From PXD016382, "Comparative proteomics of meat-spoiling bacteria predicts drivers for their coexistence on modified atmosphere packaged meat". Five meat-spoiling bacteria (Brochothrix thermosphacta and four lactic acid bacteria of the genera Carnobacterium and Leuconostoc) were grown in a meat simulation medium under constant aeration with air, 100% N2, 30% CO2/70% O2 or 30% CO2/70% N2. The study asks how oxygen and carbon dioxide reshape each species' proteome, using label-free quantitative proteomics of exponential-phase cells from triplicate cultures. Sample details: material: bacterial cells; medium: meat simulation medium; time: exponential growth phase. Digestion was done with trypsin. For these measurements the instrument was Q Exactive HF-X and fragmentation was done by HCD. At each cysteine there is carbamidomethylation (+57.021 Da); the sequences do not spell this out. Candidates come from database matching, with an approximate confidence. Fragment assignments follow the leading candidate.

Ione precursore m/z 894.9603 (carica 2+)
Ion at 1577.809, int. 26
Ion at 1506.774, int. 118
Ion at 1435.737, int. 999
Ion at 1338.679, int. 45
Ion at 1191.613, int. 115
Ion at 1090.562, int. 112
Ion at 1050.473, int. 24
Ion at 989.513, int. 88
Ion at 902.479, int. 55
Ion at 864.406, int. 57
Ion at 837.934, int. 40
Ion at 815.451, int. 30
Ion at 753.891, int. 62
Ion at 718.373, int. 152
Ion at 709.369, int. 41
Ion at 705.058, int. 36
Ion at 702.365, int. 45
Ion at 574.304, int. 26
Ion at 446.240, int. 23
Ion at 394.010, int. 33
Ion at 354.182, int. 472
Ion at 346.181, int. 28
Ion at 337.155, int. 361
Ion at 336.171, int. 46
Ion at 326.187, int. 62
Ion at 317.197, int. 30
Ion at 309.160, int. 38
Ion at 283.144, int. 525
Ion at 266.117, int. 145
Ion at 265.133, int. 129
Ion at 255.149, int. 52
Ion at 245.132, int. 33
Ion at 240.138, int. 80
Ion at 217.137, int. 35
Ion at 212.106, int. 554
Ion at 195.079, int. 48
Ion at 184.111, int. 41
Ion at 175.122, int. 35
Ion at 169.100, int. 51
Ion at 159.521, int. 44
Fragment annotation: 175.12 (y1), 317.20 (y3), 446.24 (y4), 574.30 (y5), 702.37 (y6), 815.45 (y7), 902.48 (y8), 989.51 (y9), 1090.56 (y10), 1191.61 (y11), 1338.68 (y12), 1435.74 (y13), 718.37 (y13(2+)), 1506.77 (y14), 753.89 (y14(2+)), 1577.81 (y15), 837.93 (y16(2+)), 212.11 (b2), 283.14 (b3), 354.18 (b4), 709.37 (y13-H2O(2+)), 195.08 (b2-NH3), 265.13 (b3-H2O), 266.12 (b3-NH3), 336.17 (b4-H2O), 337.16 (b4-NH3), 184.11 (a2), 255.15 (a3), 326.19 (a4), 169.10 (int. PA), 217.14 (int. PF-CO), 240.14 (int. PAA), 245.13 (int. PF), 346.18 (int. PFT)
Matches:
- NPAAPFTTSSLQQEAAR - 99%
Mods: none; Monoisotopic mass: 1787.8802 Da; Bond coverage: 15 of 16; Protein: DNA topoisomerase 1 (topA, A0A1D2KVS2); Protein's organism: Brochothrix thermosphacta; Neutral mass: 1787.906 Da; Order taken from the database: none